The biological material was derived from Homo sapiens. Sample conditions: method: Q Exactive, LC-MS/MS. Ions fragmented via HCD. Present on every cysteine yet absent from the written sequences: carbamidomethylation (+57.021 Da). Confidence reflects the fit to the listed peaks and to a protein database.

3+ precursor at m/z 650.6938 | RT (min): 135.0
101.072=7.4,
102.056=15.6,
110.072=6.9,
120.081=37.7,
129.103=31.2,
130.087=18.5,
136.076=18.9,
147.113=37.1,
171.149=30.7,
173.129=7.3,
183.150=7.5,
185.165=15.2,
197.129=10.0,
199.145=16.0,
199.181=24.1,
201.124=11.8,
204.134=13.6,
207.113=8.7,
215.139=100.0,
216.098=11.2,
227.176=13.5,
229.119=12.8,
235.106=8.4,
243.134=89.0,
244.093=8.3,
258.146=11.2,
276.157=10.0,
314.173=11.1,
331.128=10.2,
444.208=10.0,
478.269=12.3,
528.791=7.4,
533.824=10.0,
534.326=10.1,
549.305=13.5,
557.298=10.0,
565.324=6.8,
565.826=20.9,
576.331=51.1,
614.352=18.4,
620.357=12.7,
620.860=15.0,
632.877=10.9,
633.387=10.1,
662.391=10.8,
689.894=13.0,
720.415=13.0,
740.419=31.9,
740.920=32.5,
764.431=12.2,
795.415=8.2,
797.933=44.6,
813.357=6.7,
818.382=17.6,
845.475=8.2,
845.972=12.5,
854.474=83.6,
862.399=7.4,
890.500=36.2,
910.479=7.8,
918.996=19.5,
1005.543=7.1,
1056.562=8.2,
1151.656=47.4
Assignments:
147.11: y1+ +K
276.16: y2+ +E
614.35: y6+
1151.66: y11+
576.33: y11++
632.88: y12++ +L
689.89: y13++ +N
740.42: y14++ +T
797.93: y15++ +D
854.47: y16++ +L
919.00: y17++ +E
243.13: b2+ +LE
129.10: y1-H2O+
130.09: y1-NH3+
258.15: y2-H2O+
845.48: y16-H2O++
910.48: y17-NH3++
215.14: a2+
197.13: int(VP)
201.12: int(LD-CO)
216.10: int(TN)
229.12: int(LD)
331.13: int(DTN)
444.21: int(LDTN)
102.06: E immonium
740.92: y14++ 13C
845.97: y16-H2O++ 13C
Top hit: LELDTNLPANRVPAGLEK (prob. 99%)
Modified residues: none | Molecular formula: C85H144N24O28 | Explained intensity: 61% | Measured neutral mass: 1949.060 Da